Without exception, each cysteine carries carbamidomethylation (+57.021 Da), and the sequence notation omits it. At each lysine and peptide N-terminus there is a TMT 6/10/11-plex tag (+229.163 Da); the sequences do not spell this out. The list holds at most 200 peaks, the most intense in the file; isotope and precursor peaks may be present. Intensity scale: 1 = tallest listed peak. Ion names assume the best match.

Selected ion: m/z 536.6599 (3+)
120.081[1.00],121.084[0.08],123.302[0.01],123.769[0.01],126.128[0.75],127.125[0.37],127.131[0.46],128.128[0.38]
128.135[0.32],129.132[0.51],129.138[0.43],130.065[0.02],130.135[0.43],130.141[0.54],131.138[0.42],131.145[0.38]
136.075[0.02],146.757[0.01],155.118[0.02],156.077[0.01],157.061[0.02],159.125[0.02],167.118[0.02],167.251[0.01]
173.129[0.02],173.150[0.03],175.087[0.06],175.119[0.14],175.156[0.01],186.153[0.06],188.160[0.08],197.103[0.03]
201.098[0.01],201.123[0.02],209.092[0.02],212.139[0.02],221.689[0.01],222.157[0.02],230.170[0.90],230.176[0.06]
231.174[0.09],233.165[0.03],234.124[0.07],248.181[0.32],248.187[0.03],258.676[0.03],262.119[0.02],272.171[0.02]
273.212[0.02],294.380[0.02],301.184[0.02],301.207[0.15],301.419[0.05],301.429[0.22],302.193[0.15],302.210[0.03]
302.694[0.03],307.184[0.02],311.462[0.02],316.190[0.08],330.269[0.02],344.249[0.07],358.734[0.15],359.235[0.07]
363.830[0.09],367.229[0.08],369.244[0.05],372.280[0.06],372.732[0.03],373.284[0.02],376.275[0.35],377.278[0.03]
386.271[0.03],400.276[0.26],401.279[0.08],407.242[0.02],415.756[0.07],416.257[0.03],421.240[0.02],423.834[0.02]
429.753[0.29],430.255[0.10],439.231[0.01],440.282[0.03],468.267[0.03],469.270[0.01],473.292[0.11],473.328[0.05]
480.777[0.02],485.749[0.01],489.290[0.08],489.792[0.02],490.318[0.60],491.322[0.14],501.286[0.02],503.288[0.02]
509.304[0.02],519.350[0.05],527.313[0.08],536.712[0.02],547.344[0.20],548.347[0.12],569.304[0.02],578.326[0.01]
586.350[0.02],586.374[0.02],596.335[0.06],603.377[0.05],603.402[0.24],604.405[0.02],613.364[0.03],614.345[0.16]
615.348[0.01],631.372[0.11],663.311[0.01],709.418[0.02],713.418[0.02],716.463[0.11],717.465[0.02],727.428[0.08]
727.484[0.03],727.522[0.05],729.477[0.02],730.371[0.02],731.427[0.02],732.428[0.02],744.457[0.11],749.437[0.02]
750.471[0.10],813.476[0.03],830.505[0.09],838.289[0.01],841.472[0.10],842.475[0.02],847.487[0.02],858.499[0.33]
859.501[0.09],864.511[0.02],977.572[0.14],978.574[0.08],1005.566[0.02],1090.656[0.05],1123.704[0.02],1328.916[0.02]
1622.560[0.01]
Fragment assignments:
- 376.275: y(1)+ +K
- 490.318: y(2)+ +N
- 603.402: y(3)+ +L
- 750.471: y(4)+ +F
- 864.511: y(5)+ +N
- 386.271: b(1)+ +R
- 631.372: b(4)+ +ASS
- 316.190: b(4)++
- 744.457: b(5)+ +L
- 372.732: b(5)++
- 858.499: b(6)+ +N
- 429.753: b(6)++
- 1005.566: b(7)+ +F
- 503.288: b(7)++
- 473.292: y(2)-NH3+
- 586.374: y(3)-NH3+
- 367.229: y(4)-NH3++
- 847.487: y(5)-NH3+
- 440.282: b(2)-NH3+
- 527.313: b(3)-NH3+
- 613.364: b(4)-H2O+
- 614.345: b(4)-NH3+
- 307.184: b(4)-H2O++
- 727.428: b(5)-NH3+
- 841.472: b(6)-NH3+
- 421.240: b(6)-NH3++
- 603.377: a(4)+
- 716.463: a(5)+
- 830.505: a(6)+
- 977.572: a(7)+
- 173.129: internal SL-CO
- 201.123: internal SL
- 234.124: internal NF-CO
- 262.119: internal NF
- 120.081: F immonium
- 230.170: tag ion
- 126.128: reporter ion
- 127.125: reporter ion
- 127.131: reporter ion
- 128.128: reporter ion
- 128.135: reporter ion
- 129.132: reporter ion
- 129.138: reporter ion
- 130.135: reporter ion
- 130.141: reporter ion
- 131.138: reporter ion
- 131.145: reporter ion
- 121.084: F immonium isotope
- 231.174: tag ion isotope
- 377.278: y(1)+ isotope
- 430.255: b(6)++ isotope
- 491.322: y(2)+ isotope
- 604.405: y(3)+ isotope
- 615.348: b(4)-NH3+ isotope
- 717.465: a(5)+ isotope
- 842.475: b(6)-NH3+ isotope
- 859.501: b(6)+ isotope
- 978.574: a(7)+ isotope
Candidates, best first:
1) RASSLNFLNK - 99%
PTMs: only the fixed ones
Molecular formula: C66[13C]8H124N18[15N]2O19
Precursor mass error: +1.1 ppm
Matched intensity: 74%
Cleavages seen: 7 of 9
Protein match: Kinesin light chain 2 (Klc2, O88448)
Protein positions: 572-581
Taxon: Mus musculus
Observed mass: 1606.958 Da

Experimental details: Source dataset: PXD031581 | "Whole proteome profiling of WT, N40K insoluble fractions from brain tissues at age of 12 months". Sample: Mus musculus. Sample details: run type: fraction series; material: hippocampus; time: 12 months of age; extract: RIPA-insoluble fraction (8 M urea, 2% SDS); tmt mix: wild type and N40K transgenic; fraction: 29. Digestion was done with trypsin. Spectra were acquired by HCD fragmentation; the instrument was Q Exactive HF.